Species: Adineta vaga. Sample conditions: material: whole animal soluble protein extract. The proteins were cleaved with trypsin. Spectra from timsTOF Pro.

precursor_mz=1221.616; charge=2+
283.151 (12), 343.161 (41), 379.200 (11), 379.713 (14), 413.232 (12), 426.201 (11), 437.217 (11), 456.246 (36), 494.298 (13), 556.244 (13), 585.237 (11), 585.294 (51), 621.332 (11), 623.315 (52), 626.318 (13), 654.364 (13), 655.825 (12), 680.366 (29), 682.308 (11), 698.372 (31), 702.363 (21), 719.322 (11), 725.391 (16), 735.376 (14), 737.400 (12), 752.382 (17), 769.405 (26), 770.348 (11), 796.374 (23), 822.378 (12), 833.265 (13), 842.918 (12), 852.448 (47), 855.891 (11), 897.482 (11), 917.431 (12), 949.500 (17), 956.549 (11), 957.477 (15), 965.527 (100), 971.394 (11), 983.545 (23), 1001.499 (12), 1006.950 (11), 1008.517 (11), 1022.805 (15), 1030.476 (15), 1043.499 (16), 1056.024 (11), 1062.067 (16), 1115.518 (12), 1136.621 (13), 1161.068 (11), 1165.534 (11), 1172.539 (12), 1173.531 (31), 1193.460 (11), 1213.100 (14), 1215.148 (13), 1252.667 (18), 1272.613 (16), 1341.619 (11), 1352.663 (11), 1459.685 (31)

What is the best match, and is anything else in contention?
* DNLIELATISTVESFWSVFDR | 99%

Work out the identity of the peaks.
965.53 b9-H2O, 623.32 y5, 585.29 b5, 852.45 b8-H2O, 343.16 b3, 456.25 b4, 698.37 b6, 1459.69 y12, 680.37 b6-H2O, 769.41 b7, 983.55 b9, 1252.67 b12-H2O, 752.38 b7-NH3, 1043.50 y8, 1213.10 p-NH3^2+, 1172.54 y9, 437.22 y3

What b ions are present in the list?
b3, b4, b5, b6, b7 and b9.

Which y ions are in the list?
y3, y5, y8, y9 and y12.